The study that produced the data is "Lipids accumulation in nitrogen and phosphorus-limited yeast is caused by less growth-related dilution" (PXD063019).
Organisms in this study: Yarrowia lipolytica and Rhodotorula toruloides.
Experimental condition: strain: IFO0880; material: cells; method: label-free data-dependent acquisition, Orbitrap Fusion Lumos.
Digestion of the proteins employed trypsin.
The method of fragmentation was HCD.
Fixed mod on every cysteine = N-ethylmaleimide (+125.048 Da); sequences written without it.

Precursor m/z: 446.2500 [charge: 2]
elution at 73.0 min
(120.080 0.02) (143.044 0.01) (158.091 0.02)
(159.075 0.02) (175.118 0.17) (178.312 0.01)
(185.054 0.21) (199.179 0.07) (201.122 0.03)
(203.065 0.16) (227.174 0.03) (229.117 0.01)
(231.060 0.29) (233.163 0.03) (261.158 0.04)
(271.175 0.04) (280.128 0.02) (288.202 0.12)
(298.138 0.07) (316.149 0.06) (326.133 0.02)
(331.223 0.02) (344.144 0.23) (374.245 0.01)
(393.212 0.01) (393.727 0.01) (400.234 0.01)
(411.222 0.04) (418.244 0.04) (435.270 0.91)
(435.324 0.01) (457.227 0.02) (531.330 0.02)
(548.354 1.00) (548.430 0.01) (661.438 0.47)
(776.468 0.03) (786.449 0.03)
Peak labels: 548.354 (y4), 435.270 (y3), 661.438 (y5), 231.060 (b2), 344.144 (b3), 175.118 (y1), 203.065 (a2), 288.202 (y2), 199.179 (int(LL-CO)), 316.149 (a3), 271.175 (y2-NH3), 261.158 (int(LF)), 418.244 (y3-NH3), 233.163 (int(LF-CO)), 201.122 (int(DL-CO)), 227.174 (int(LL)), 776.468 (y6), 531.330 (y4-NH3), 120.080 (F immonium), 326.133 (b3-H2O), 331.223 (y5++), 457.227 (b4), 158.091 (y1-NH3), 229.117 (int(DL)), 374.245 (int(LLF))
Assignment: DDLLFLR - high
PTMs: none
Elemental formula: C41H66N10O12
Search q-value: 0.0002
Precursor neutral mass: 890.485 Da
Stretches of unproven order: none